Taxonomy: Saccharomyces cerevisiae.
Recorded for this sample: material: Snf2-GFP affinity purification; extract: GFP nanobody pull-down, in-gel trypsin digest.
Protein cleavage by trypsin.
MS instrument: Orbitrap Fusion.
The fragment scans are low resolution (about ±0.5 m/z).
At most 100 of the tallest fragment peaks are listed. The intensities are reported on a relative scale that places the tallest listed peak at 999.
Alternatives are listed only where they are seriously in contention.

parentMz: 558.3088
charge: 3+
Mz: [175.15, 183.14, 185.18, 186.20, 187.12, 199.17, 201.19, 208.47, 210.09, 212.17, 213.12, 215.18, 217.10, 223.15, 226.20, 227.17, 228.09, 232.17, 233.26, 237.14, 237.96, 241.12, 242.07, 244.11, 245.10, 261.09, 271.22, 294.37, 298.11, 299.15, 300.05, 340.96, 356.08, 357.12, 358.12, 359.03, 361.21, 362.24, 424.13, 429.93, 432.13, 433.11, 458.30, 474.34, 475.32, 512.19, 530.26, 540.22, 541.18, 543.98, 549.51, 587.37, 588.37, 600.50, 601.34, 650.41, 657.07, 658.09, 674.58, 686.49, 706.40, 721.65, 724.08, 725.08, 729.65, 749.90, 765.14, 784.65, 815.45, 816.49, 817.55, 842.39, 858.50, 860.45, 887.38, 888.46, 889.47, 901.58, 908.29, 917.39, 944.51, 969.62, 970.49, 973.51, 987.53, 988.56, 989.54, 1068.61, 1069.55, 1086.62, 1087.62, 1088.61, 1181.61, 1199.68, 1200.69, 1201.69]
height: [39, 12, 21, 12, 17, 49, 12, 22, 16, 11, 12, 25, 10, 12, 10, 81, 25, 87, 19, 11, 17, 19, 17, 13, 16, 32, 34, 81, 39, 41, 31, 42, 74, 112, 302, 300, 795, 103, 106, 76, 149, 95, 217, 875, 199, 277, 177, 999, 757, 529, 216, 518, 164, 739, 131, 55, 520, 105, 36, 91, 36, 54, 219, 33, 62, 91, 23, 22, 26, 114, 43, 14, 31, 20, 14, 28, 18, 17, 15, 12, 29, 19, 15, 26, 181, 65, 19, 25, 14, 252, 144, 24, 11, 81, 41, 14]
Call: LITTNSVEEVILE[Carbamidomethyl]R (confidence 0.75)
Observed mass: 1671.905 Da
Peak annotations:
mz,ion
175.15,y1
199.17,a2
227.17,b2
294.37,y4^2
361.21,y2
362.24,y2 13C
429.93,b8^2
474.34,y3
475.32,y3 13C
543.98,b10^2
587.37,y4
588.37,y4 13C
600.50,b11^2
657.07,b12^2
686.49,y5
724.08,y12^2
749.90,b13^2
815.45,y6
858.50,b8
944.51,y7
987.53,b9
988.56,b9 13C
1068.61,b10-H2O
1086.62,b10
1087.62,b10 13C
1199.68,b11
1200.69,b11 13C